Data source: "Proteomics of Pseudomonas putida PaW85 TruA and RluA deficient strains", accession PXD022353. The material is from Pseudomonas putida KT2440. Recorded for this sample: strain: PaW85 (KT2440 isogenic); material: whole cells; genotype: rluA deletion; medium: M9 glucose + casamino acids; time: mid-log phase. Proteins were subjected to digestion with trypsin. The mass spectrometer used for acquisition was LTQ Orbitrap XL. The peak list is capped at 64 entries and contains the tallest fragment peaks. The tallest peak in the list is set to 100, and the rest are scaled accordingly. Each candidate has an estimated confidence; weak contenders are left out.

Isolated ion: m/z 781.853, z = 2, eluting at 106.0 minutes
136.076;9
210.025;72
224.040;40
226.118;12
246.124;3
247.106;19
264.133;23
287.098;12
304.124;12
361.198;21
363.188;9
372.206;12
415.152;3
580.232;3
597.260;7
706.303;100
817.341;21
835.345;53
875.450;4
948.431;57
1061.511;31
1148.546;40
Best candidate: DGNQSLIEPMDSEK (95%)
Calculated monoisotopic mass: 1561.6930 Da
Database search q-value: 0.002
Protein: 2-isopropylmalate synthase (leuA, Q88P28)
Neutral mass: 1561.691 Da
Residues whose order the peaks leave open: D1-N3, P9-D11, S12-K14
Identified fragments: 363.19 = y3, 706.30 = y6, 835.35 = y7, 948.43 = y8, 1061.51 = y9, 1148.55 = y10, 287.10 = b3, 415.15 = b4, 817.34 = y7-H2O, 597.26 = b6-H2O